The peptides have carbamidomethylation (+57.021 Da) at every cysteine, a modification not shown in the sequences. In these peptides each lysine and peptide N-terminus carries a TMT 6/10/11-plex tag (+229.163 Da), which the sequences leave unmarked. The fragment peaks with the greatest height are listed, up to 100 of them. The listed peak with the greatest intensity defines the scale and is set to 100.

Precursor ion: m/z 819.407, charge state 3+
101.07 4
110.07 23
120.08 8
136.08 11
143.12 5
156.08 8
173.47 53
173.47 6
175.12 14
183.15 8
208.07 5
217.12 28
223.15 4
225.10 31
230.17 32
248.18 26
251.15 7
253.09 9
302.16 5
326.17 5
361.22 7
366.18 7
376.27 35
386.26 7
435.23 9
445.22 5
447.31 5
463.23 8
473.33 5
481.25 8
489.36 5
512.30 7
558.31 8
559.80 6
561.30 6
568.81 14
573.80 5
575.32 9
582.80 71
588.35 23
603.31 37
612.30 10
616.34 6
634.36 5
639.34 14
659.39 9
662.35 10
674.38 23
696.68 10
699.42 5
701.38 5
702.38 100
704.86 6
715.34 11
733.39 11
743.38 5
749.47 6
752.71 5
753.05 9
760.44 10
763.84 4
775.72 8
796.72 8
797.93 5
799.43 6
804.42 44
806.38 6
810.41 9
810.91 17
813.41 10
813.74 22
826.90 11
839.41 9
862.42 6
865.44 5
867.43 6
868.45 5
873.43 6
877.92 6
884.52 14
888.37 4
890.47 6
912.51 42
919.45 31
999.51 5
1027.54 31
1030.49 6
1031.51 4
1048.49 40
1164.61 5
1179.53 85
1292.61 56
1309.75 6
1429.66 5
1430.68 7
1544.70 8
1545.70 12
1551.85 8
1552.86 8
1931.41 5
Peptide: GVGCVPIN[Deamidated]HLMEDAATAEVSR (confidence 0.99)
Modified residues: deamidation on N8 | Chemical formula: C100[13C]4H171N28[15N]O35S2 | Share of listed intensity explained: 64% | Cleavages seen: 16 of 20 | From protein: Malate synthase (CTHT_0012510, G0S166) | Protein positions: 437-457 | Taxon: Chaetomium thermophilum
Marked peaks: 110.07 = imm(H); 175.12 = y(1); 223.15 = internal HL-CO; 225.10 = internal N[Deamidated]H-CO; 230.17 = whole tag; 251.15 = internal HL; 253.09 = internal N[Deamidated]H; 326.17 = internal PIN[Deamidated]; 361.22 = y(3); 366.18 = internal IN[Deamidated]H; 386.26 = b(2); 463.23 = internal PIN[Deamidated]H; 561.30 = y(5); 573.80 = b(9)-H2O^2; 575.32 = a(4); 582.80 = b(9)^2; 603.31 = b(4); 639.34 = b(10)^2; 662.35 = y(6); 674.38 = a(5); 702.38 = b(5); 704.86 = b(11)^2; 715.34 = y(13)^2; 733.39 = y(7); 763.84 = y(14)-H2O^2; 799.43 = b(6); 804.42 = y(8); 813.41 = p-H2O^3; 813.74 = p-NH3^3; 826.90 = b(13)^2; 862.42 = b(14)^2; 877.92 = y(16)^2; 884.52 = a(7); 912.51 = b(7); 919.45 = y(9); 1027.54 = b(8); 1030.49 = y(10)-H2O; 1048.49 = y(10); 1164.61 = b(9); 1179.53 = y(11); 1292.61 = y(12); 1429.66 = y(13); 1430.68 = y(13) isotope; 1544.70 = y(14); 1545.70 = y(14) isotope

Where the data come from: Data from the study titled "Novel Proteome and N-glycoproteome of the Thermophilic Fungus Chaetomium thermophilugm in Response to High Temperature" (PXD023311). The material is from Thermochaetoides thermophila. Conditions of this sample: strain: CGMCC 3.17990; material: mycelium; medium: CCM medium; time: 3 days growth; temperature: 30, 50 and 55 °C mixed in one TMT set; fraction: 7. Protein cleavage by trypsin. Instrument used: Q Exactive Plus. Fragmentation used: HCD.